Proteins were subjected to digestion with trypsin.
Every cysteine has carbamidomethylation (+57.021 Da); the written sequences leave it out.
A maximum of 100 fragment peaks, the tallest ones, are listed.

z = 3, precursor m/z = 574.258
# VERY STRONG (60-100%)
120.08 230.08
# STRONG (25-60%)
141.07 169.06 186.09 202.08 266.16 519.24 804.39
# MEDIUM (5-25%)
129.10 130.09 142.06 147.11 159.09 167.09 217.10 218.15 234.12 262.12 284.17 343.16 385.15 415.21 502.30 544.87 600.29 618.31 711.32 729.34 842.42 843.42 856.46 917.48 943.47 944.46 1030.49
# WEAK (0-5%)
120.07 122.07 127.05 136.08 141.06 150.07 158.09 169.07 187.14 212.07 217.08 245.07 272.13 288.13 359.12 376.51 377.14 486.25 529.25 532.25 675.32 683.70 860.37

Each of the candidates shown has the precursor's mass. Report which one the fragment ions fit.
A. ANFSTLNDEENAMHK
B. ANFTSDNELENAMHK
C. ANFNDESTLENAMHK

C, which is ANFNDESTLENAMHK.

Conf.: very strong
Matched peaks: 120.08: F immonium, 186.09: b2, 169.06: b2-NH3, 266.16: y2-H2O, 729.34: y6, 284.17: y2, 129.10: y1-H2O, 1030.49: y9, 600.29: y5, 130.09: y1-NH3, 147.11: y1, 943.47: y8, 415.21: y3, 711.32: y6-H2O, 843.42: y7 iso1, 842.42: y7, 486.25: y4, 359.12: int. NDE, 377.14: int. FND, 158.09: a2